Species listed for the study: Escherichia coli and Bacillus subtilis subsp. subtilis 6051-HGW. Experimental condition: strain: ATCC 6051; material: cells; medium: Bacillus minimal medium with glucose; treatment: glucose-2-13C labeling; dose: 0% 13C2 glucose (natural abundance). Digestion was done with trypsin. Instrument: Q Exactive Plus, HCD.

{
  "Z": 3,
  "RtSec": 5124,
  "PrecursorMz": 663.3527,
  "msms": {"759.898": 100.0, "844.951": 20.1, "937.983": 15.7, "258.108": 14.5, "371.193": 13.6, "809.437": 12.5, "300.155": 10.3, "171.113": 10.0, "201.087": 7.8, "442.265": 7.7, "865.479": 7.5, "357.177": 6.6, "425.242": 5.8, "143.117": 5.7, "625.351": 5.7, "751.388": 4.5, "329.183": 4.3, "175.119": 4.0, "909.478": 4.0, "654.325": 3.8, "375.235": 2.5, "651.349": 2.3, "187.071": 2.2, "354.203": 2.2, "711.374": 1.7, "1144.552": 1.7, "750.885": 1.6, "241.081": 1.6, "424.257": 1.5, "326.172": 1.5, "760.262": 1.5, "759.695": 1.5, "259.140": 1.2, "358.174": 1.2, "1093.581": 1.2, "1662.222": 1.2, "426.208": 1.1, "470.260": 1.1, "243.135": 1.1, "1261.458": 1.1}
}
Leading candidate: LGEAVPGDRLDLTFEVTR 0.99
Molecular formula: C87H142N24O29
Share of listed intensity explained: 92%
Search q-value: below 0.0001
Protein match: Uncharacterized protein YcsD (ycsD, P42961)
Residues: 83-100
Species: Bacillus subtilis
Neutral mass: 1987.036 Da
Assigned peaks: y13++ (759.90), y15++ (844.95), y17++ (937.98), int. GEA (258.11), b4 (371.19), y14++ (809.44), b3 (300.16), b2 (171.11), int. EA (201.09), a5 (442.27), y7 (865.48), int. GEAV (357.18), a2 (143.12), y10++ (625.35), y13-NH3++ (751.39), y1 (175.12), y16++ (909.48), int. PGDRLD (654.33), y3 (375.24), y5 (651.35), int. GE (187.07), y12++ (711.37), y13-H2O++ (750.89), y5++ (326.17), y2-NH3 (259.14), y9 (1093.58), int. PGDR (426.21), b5 (470.26)